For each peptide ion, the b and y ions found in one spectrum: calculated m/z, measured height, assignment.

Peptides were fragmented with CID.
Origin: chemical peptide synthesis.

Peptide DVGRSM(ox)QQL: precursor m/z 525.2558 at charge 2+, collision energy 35
215.10	100	b2
260.16	50	y2
388.22	40	y3
395.68	70	b7++
418.21	120	y7++
428.23	160	b4
459.71	999	b8++
467.74	30	y8++
515.26	60	b5
535.25	20	y4
622.29	90	y5
662.29	120	b6
790.35	180	b7
835.41	340	y7
918.41	30	b8

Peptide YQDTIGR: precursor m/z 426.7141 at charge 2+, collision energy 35
175.12	10	y1
232.14	60	y2
292.13	440	b2
345.22	80	y3
407.16	80	b3
446.27	110	y4
508.20	20	b4
561.30	999	y5
621.29	10	b5
689.36	50	y6

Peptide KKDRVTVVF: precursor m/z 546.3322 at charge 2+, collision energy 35
166.09	20	y1
265.15	30	y2
364.22	20	y3
372.22	30	b3
414.26	120	b7++
463.79	999	b8++
465.27	30	y4
482.28	70	y8++
528.33	110	b4
627.39	20	b5
720.44	60	y6
728.44	20	b6
827.51	80	b7
835.47	50	y7
926.58	60	b8
963.56	60	y8

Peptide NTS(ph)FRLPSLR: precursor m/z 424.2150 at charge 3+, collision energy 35
188.12	125	y3++
216.10	208	b2
236.65	250	y4++
293.19	42	y5++
343.64	83	b5++
371.24	375	y6++
375.24	167	y3
383.10	83	b3
400.18	208	b6++
444.77	416	y7++
472.29	625	y4
528.27	999	y8++
530.16	333	b4
578.80	458	y9++
585.37	291	y5

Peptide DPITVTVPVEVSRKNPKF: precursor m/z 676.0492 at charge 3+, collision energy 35
213.09	10	b2
294.18	30	y2
326.17	100	b3
391.23	30	y3
427.22	110	b4
488.29	10	y8++
505.28	20	y4
526.29	60	b5
552.81	10	y9++
602.35	40	y10++
627.33	80	b6
633.37	20	y5
650.87	230	y11++
700.41	130	y12++
726.40	10	b7
750.93	999	y13++
761.44	20	b14++
789.47	10	y6
800.46	829	y14++
818.46	20	b15++
850.99	929	y15++
866.98	30	b16++
876.51	30	y7
907.53	260	y16++
922.52	30	b9
931.03	130	b17++

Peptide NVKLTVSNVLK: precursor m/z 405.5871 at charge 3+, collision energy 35
147.11	60	y1
228.15	20	b4++
237.16	20	y4++
260.20	90	y2
278.68	130	b5++
280.67	370	y5++
328.21	280	b6++
330.21	210	y6++
342.21	50	b3
359.27	80	y3
371.73	80	b7++
380.73	150	y7++
428.75	60	b8++
437.27	70	y8++
455.30	60	b4
473.31	170	y4
478.28	100	b9++
501.32	10	y9++
534.82	80	b10++
550.86	40	y10++
556.35	270	b5
560.34	999	y5
655.41	170	b6
659.41	140	y6
742.45	20	b7
760.46	10	y7
856.49	10	b8

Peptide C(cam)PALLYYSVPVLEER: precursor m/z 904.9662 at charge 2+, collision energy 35
304.16	30	y2
329.13	130	b3
433.20	30	y3
442.21	170	b4
546.29	50	y4
555.30	270	b5
627.82	20	y10++
645.36	20	y5
718.36	300	b6
742.41	999	y6
841.48	350	y7
881.42	290	b7
928.51	569	y8
968.45	150	b8
1067.52	120	b9
1091.57	699	y9
1254.64	729	y10
1263.64	20	b11
1367.72	370	y11
1376.73	10	b12
1480.80	60	y12
1505.77	10	b13
1551.84	10	y13

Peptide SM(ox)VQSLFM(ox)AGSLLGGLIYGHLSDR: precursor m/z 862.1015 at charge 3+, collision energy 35
334.14	70	b3
377.18	10	y3
424.21	20	y7++
462.20	50	b4
480.75	20	y8++
490.26	20	y4
537.29	20	y9++
549.23	40	b5
565.80	20	y10++
594.31	40	y11++
627.32	40	y5
650.85	30	y12++
662.32	50	b6
684.34	70	y6
707.40	30	y13++
750.91	40	y14++
779.42	150	y15++
809.39	50	b7
814.94	80	y16++
847.41	110	y7
888.46	90	y17++
956.42	30	b8
960.49	50	y8
961.99	430	y18++
1018.54	310	y19++
1027.46	40	b9
1048.02	30	b20++
1062.05	999	y20++
1073.57	20	y9
1084.48	40	b10
1126.08	589	y21++
1130.60	40	y10
1148.08	10	b22++
1171.51	30	b11
1175.61	759	y22++
1187.62	60	y11
1205.59	40	b23++
1249.13	10	y23++
1300.70	20	y12
1397.68	10	b13

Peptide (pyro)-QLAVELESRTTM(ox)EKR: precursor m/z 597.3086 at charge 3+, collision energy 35
296.16	70	b3
303.21	60	y2
395.23	150	b4
469.25	30	y7++
505.27	20	b9++
512.76	140	y8++
524.27	90	b5
555.79	20	b10++
577.29	290	y9++
579.29	170	y4
633.83	440	y10++
637.36	30	b6
680.34	30	y5
698.35	999	y11++
747.88	170	y12++
766.40	20	b7
781.39	30	y6
783.40	80	y13++
1009.53	10	b9

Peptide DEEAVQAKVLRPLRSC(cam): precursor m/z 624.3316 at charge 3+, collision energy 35
245.08	150	b2
374.12	100	b3
445.16	130	b4
451.26	20	y7++
500.79	270	y8++
564.84	70	y9++
600.36	150	y10++
632.32	70	y5
664.39	579	y11++
713.92	969	y12++
725.41	10	b13++
743.32	20	b7
749.44	579	y13++
813.96	999	y14++

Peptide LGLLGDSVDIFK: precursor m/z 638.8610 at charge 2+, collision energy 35
284.20	240	b3
294.18	190	y2
397.28	110	b4
407.27	90	y3
454.30	40	b5
497.27	60	y9++
522.29	100	y4
553.81	160	y10++
569.33	70	b6
582.32	20	y11++
621.36	120	y5
656.36	20	b7
708.39	120	y6
755.43	30	b8
823.42	180	y7
870.46	100	b9
880.44	999	y8
983.54	150	b10
993.53	320	y9
1106.61	20	y10
1130.61	30	b11
1163.63	30	y11

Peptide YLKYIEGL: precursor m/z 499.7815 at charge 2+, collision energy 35
189.12	120	y2
277.15	260	b2
318.17	50	y3
405.25	70	b3
431.25	10	y4
434.23	70	b7++
568.31	20	b4
594.31	130	y5
681.40	170	b5
722.41	999	y6
810.44	300	b6
835.49	50	y7
867.46	120	b7

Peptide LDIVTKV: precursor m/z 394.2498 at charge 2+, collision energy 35
118.09	50	y1
229.12	539	b2
246.18	50	y2
280.19	130	y5++
335.71	230	b6++
342.20	230	b3
347.23	320	y3
441.27	130	b4
446.30	669	y4
542.32	110	b5
559.38	999	y5
670.41	270	b6
674.41	140	y6

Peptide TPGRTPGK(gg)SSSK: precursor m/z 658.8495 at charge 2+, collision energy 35
199.11	20	b2
234.14	20	y2
321.18	130	y3
354.19	30	y6++
408.21	240	y4
412.23	110	b4
498.76	40	b9++
513.28	150	b5
531.29	20	y9++
542.28	110	b10++
559.80	519	y10++
585.80	260	b11++
608.33	450	y11++
610.33	80	b6
650.35	999	y5
667.35	20	b7
707.37	70	y6
804.42	240	y7
905.47	70	y8
909.49	210	b8
996.52	70	b9
1061.57	20	y9
1083.55	70	b10
1118.59	50	y10
1170.59	40	b11